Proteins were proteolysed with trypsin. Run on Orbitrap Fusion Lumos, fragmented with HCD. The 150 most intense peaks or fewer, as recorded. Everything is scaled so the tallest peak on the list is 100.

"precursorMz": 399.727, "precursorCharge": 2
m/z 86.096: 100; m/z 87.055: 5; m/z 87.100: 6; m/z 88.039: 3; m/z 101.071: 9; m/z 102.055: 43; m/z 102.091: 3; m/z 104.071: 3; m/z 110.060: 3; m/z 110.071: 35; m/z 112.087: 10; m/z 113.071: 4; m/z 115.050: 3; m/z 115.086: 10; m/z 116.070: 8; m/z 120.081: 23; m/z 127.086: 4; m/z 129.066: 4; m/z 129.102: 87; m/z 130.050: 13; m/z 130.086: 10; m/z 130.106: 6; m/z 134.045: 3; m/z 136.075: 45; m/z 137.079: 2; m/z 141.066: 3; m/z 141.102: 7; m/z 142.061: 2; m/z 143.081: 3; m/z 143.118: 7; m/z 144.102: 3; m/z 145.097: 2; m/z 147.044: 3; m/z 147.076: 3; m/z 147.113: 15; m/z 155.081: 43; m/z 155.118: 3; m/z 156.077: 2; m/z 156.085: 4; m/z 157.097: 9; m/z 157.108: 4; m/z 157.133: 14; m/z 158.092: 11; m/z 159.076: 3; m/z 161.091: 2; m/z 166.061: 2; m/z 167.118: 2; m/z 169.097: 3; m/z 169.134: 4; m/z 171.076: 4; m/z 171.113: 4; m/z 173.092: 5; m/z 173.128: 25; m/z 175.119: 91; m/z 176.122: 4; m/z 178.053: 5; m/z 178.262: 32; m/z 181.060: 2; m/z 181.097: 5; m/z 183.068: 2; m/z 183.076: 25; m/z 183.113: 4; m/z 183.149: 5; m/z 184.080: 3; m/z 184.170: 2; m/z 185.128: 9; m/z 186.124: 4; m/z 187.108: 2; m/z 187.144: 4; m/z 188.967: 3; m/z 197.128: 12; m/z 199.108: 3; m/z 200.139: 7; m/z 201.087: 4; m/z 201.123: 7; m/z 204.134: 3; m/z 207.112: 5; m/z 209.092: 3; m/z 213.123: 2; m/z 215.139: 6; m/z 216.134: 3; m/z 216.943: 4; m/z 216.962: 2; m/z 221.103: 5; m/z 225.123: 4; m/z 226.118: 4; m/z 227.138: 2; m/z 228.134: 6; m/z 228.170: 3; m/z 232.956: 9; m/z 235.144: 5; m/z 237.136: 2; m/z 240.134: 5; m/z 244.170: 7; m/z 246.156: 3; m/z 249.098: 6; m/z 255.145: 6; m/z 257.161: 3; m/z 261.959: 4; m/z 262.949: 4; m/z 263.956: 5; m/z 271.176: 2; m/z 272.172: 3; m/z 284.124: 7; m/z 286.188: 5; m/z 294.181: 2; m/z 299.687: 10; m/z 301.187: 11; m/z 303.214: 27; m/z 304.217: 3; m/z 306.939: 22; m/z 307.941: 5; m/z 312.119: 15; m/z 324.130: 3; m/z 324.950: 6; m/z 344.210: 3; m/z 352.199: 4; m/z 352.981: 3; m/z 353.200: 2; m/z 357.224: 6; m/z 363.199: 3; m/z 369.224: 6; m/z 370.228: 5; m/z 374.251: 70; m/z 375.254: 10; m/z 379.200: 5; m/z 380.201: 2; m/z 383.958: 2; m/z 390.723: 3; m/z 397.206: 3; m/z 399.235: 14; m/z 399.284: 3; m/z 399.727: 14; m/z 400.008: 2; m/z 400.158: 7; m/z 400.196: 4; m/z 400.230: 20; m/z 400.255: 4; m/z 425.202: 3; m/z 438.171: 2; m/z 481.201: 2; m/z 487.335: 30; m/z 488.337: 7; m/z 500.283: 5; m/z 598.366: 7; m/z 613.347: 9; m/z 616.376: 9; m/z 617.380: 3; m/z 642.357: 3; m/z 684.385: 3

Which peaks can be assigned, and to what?
86.10 Imm-L/I, 87.10 Imm-L/I M+1, 101.07 Imm-Q, 102.06 Imm-E, 112.09 Imm-R-NH3, 155.08 a2, 156.09 a2 M+1, 157.11 y1-H2O, 158.09 y1-NH3, 175.12 y1, 176.12 y1 M+1, 183.08 b2, 184.08 b2 M+1, 244.17 y4++, 284.12 a3, 286.19 y2-NH3, 299.69 y5-H2O++, 303.21 y2, 304.22 y2 M+1, 312.12 b3, 344.21 y6++, 357.22 y3-NH3, 374.25 y3, 375.25 y3 M+1, 390.72 p-H2O++, 397.21 a4, 399.73 p++, 425.20 b4, 487.34 y4, 488.34 y4 M+1, 598.37 y5-H2O, 616.38 y5, 617.38 y5 M+1

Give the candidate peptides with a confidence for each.
(-17.03)-QAELAKR 99%

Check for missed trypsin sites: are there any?
The number of missed sites is 1: after K6.

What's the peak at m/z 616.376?
For m/z 616.376, the assignment is y5: the last 5 residues (ELAKR), charge 1+.

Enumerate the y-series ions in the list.
y1, y2, y3, y4, y5 and y6.